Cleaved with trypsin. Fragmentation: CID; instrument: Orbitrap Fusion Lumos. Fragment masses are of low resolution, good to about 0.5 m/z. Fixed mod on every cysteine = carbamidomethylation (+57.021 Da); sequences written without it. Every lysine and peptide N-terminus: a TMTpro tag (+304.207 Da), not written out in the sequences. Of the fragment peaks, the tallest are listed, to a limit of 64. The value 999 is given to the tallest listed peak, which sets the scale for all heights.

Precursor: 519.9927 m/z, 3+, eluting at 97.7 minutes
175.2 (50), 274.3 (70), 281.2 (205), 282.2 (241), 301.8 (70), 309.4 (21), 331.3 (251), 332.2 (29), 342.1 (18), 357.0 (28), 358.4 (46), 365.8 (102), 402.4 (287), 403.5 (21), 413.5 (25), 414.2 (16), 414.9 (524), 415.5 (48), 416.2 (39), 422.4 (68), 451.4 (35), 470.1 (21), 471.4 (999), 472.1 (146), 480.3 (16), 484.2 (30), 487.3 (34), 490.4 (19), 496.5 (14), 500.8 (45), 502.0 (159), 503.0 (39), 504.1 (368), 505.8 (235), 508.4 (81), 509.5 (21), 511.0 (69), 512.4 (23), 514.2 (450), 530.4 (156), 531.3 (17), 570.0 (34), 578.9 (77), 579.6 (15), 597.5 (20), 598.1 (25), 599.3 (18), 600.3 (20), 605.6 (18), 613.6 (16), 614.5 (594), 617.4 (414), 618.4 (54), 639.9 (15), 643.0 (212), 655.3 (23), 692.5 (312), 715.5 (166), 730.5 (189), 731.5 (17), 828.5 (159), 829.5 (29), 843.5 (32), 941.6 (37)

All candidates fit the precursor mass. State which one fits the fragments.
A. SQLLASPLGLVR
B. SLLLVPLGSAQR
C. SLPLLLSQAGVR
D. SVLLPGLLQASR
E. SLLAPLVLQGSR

The answer is C. b and y ions matched: 2 for A, 5 for B, 15 for C, 1 for D and 3 for E.

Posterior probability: 0.99
Matched peaks:
- y1, 175.2
- y2, 274.3
- y6^2, 309.4
- y3, 331.3
- y7^2, 365.8
- y4, 402.4
- y4 isotope, 403.5
- b5^2, 414.9
- y8^2, 422.4
- b6^2, 471.4
- b7-18^2, 505.8
- y5-18, 512.4
- p-18^3, 514.2
- y5, 530.4
- y5 isotope, 531.3
- b8^2, 578.9
- b9^2, 614.5
- y6, 617.4
- y6 isotope, 618.4
- b10^2, 643.0
- b11^2, 692.5
- b4, 715.5
- y7, 730.5
- y7 isotope, 731.5
- b5, 828.5
- b5 isotope, 829.5
- y8, 843.5
- b6, 941.6